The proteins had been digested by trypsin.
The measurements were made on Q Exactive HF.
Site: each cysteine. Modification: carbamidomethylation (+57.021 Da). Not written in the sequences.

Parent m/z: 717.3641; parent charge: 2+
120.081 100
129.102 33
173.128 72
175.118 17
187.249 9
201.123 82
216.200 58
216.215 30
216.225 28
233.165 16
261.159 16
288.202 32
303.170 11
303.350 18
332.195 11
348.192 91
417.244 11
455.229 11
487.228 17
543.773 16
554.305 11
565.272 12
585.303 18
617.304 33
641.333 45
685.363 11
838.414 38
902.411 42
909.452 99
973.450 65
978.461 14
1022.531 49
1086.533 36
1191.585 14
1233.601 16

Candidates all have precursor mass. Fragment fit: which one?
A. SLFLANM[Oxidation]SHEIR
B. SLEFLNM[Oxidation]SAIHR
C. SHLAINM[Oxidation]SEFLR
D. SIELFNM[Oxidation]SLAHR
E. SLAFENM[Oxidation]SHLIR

Result: A, SLFLANM[Oxidation]SHEIR. How many b and y ions match? 14 for A, 4 for B, 2 for C, 4 for D and 5 for E.

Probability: 99%
Peak assignments: {"Imm-F": 120.081, "a2": 173.128, "y1": 175.118, "b2": 201.123, "internal LF-CO": 233.165, "internal LF": 261.159, "y2": 288.202, "internal FLA": 332.195, "b3": 348.192, "y3": 417.244, "y8-CH4SO++": 455.229, "y8++": 487.228, "y9++": 543.773, "y4": 554.305, "y10-CH4SO++": 585.303, "y10++": 617.304, "y5": 641.333, "parent-CH4SO++": 685.363, "y7-CH4SO": 838.414, "y7": 902.411, "y8-CH4SO": 909.452, "y8": 973.450, "y9-CH4SO": 1022.531, "y9": 1086.533, "y10": 1233.601}